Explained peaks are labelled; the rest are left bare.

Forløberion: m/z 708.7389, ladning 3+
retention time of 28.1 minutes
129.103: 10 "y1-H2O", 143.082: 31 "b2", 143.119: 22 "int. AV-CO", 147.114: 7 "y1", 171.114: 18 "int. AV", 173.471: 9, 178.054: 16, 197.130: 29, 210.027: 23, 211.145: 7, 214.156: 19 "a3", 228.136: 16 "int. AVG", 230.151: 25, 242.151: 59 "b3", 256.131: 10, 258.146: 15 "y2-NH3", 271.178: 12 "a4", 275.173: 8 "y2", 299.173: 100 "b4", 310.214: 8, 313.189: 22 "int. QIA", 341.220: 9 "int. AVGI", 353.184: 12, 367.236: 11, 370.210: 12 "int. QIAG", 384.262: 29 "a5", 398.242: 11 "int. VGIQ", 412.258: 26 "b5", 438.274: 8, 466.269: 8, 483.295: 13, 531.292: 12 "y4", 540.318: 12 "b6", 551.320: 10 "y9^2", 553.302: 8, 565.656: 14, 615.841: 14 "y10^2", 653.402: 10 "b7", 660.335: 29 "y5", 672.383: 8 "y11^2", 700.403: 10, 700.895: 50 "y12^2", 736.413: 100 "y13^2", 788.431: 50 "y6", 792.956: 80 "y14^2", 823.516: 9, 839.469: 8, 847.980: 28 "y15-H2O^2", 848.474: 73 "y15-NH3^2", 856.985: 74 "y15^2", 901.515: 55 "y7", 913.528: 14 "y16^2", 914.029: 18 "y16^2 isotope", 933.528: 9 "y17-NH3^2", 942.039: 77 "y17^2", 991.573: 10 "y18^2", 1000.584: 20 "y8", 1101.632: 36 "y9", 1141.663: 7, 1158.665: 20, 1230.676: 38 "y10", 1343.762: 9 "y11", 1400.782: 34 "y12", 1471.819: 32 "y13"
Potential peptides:
#1 AAVGIQIAGLETVIKEQQQK 99%
Monoisotopic mass: 2123.1950 Da
Mass error: -0.1 ppm
Explained intensity: 84%
Cleavages seen: 17 of 19
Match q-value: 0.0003
Species: Kuenenia stuttgartiensis

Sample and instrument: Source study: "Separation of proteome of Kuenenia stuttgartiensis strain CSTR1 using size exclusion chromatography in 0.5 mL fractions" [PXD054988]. Taxonomy: Candidatus Kuenenia stuttgartensis. Sample details: run type: fraction series; strain: CSTR1; material: cell extract; extract: size exclusion fraction F3 (0.5 mL); fraction: F3. The protein sample was treated with trypsin for digestion. Mass spectrometer Orbitrap Fusion, fragmentation HCD.